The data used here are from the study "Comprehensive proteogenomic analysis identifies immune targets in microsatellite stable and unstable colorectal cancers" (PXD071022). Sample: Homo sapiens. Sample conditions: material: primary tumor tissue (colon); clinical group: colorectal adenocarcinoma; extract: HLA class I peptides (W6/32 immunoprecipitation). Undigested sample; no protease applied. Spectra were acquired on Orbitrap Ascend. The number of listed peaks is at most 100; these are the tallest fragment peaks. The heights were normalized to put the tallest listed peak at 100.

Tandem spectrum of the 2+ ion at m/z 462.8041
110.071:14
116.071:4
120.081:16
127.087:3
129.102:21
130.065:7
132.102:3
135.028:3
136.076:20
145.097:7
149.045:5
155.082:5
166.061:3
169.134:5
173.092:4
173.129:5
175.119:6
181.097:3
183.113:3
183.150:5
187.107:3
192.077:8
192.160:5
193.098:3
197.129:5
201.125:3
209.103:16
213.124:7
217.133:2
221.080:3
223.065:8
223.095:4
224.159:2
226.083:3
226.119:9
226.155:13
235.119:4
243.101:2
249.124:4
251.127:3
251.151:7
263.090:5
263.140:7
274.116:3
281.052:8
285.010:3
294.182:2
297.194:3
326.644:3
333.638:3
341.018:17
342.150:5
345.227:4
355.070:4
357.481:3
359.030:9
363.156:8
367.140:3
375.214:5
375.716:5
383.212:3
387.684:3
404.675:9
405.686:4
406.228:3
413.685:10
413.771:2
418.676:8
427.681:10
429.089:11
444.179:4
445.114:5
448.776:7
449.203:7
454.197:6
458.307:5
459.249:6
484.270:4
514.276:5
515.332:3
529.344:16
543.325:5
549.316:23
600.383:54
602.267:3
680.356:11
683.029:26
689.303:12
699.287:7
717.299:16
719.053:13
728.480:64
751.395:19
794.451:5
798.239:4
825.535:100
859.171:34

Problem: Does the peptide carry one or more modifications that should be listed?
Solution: The answer is no.

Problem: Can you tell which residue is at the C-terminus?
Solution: R, arginine.

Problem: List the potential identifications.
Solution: {"VPKAAIVAR": 0.99}

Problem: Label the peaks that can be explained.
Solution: 169.134 is a2 | 175.119 is y1 | 197.129 is b2 | 297.194 is int(PKA) | 345.227 is y3 | 458.307 is y4 | 529.344 is y5 | 600.383 is y6 | 728.480 is y7 | 825.535 is y8

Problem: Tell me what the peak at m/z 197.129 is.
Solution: Peak m/z 197.129 -> b2: the first 2 residues (VP), charge 1+.

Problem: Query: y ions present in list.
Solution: y1, y3, y4, y5, y6, y7 and y8.

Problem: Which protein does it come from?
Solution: Thioredoxin-interacting protein (TXNIP, Q9H3M7), residues 210 to 218.

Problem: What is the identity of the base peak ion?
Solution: m/z 825.535 is labelled y8, which refers to the last 8 residues (PKAAIVAR), charge 1+.